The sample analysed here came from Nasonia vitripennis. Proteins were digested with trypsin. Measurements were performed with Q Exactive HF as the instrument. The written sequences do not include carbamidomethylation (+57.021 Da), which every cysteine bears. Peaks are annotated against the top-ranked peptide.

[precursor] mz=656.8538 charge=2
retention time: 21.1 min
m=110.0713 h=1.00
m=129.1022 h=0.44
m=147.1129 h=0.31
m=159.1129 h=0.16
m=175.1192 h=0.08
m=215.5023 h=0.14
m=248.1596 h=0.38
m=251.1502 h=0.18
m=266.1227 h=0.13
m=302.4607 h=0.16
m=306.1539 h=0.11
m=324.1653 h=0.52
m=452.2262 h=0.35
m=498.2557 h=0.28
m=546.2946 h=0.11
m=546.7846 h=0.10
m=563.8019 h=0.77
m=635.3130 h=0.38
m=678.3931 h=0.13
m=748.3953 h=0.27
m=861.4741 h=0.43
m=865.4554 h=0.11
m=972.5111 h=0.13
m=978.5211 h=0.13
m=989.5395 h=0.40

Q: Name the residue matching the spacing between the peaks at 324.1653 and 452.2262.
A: The residue matching the gap of 128.0609 is glutamine (Q), residue mass 128.0586.

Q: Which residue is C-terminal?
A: Lysine, written K.

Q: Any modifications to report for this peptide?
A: The answer is no.

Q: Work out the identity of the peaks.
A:
H immonium	110.0713
y1-H2O	129.1022
y1	147.1129
a2	159.1129
y2	248.1596
IH internal	251.1502
HQ internal	266.1227
b3-H2O	306.1539
b3	324.1653
b4	452.2262
y4	498.2557
y9++	563.8019
y5	635.3130
b6	678.3931
y6	748.3953
y7	861.4741
y8-NH3	972.5111
y8	989.5395

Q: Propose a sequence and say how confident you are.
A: SVHQIIHSYTK
Certainty: confident

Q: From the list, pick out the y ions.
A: y1, y2, y4, y5, y6, y7, y8 and y9.